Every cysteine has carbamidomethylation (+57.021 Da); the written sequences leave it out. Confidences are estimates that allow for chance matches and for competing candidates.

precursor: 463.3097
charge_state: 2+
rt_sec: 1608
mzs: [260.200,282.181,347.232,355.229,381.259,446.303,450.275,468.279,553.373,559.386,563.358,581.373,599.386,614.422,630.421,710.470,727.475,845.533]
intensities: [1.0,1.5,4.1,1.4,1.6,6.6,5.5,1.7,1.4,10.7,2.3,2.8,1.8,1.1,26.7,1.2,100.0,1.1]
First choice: VVPAIVSLK 0.99
PTMs: none
Chemical formula: C44H80N10O11
Error: +4.4 ppm
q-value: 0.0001
Stretches of unproven order: L8-K9
Fragment matches: {"260.20": "y2", "347.23": "y3", "446.30": "y4", "559.39": "y5", "630.42": "y6", "727.48": "y7", "355.23": "y7-H2O++", "282.18": "int PAI", "581.37": "int PAIVSL"}

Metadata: This one is from Phytophthora nicotianae. Experimental condition: material: zoospore flagella membrane fraction; time: zoospore stage; medium: V8 liquid medium, then 2% water agar for 7 days, zoospores released in water; extract: membrane-enriched (Mem-PER), SDS-PAGE gel band in-gel tryptic digest. The proteins had been digested by trypsin. Instrument = timsTOF Pro.